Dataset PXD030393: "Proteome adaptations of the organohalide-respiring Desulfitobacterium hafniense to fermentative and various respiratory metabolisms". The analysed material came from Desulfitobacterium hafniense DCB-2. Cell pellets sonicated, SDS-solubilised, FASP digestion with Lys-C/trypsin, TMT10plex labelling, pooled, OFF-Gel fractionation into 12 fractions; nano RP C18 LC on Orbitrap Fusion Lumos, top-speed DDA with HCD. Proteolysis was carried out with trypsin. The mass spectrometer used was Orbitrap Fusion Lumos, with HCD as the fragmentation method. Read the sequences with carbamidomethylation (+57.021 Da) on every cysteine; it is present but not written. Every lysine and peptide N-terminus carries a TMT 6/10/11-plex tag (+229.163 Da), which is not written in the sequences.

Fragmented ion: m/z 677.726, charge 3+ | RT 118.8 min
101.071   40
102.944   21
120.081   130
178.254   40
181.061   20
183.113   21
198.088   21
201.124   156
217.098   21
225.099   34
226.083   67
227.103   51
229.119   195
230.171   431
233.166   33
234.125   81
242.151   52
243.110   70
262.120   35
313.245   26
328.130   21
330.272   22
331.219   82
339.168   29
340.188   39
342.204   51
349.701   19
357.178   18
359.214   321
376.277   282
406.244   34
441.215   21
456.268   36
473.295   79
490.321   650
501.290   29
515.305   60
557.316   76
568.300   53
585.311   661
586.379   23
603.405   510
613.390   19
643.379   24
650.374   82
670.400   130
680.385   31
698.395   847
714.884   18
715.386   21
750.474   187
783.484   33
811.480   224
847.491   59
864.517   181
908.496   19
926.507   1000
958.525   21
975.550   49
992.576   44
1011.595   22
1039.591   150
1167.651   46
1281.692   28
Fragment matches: 101.071 = immonium Q, 120.081 = immonium F, 201.124 = internal ID-CO, 227.103 = internal PE, 229.119 = internal ID, 230.171 = intact tag, 234.125 = internal NF-CO, 242.151 = internal LQ, 243.110 = internal QN, 262.120 = internal NF, 331.219 = a1, 340.188 = internal PEI, 342.204 = internal IID, 357.178 = internal DLQ, 359.214 = b1, 376.277 = y1, 456.268 = b2, 473.295 = y2-NH3, 490.321 = y2, 557.316 = a3, 568.300 = internal PEIID, 585.311 = b3, 586.379 = y3-NH3, 603.405 = y3, 670.400 = a4, 680.385 = b4-H2O, 698.395 = b4, 750.474 = y4, 783.484 = a5, 811.480 = b5, 847.491 = y5-NH3, 864.517 = y5, 908.496 = b6-H2O, 926.507 = b6, 975.550 = y6-NH3, 992.576 = y6, 1011.595 = a7, 1039.591 = b7, 1167.651 = b8, 1281.692 = b9
Best hit: EPEIIDLQNFLNK (99%)
Molecular formula: C87[13C]8H153N19[15N]2O27
Calculated mass: 2030.1454 Da
Share of listed intensity explained: 91%
Cleavages seen: 12 of 12
Precursor neutral mass: 2030.156 Da
Order taken from the database: none